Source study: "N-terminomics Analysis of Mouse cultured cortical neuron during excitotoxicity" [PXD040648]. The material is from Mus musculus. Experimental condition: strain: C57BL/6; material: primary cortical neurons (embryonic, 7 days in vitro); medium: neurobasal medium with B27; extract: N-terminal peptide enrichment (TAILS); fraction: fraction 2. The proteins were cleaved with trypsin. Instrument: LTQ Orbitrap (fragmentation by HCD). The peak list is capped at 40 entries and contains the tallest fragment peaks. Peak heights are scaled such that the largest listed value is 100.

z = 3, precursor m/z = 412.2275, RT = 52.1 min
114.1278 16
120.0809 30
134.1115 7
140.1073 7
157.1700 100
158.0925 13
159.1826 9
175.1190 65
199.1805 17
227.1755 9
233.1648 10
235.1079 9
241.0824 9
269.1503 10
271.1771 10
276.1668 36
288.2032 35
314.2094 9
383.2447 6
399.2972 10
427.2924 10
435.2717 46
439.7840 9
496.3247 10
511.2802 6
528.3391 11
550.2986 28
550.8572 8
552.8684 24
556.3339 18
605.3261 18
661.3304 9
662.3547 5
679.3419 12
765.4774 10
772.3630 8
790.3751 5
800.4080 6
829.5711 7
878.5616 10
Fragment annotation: 175.12 is y1 +R | 288.20 is y2 +I | 435.27 is y3 +F | 550.30 is y4 +D | 679.34 is y5 +E | 314.21 is b2 +(+28.03)-K(+28.03)E | 427.29 is b3 +L | 556.33 is b4 +E | 800.41 is b6 +ED | 158.09 is y1-17 | 271.18 is y2-17 | 661.33 is y5-18 | 790.38 is y6-18 | 157.17 is a1 | 399.30 is a3 | 528.34 is a4 | 120.08 is immonium F
Matches:
1) (+28.03)-K(+28.03)ELEEDFIR	probable
PTMs: dimethylation on the N-terminus and dimethylation on K1
Chemical formula: C56H91N13O18
Calculated mass: 1233.6605 Da
Mass error: +0.1 ppm
Intensity explained: 62%
Backbone bonds with an ion: 7 of 8
Observed mass: 1233.661 Da
Residues whose order the peaks leave open: K1-E2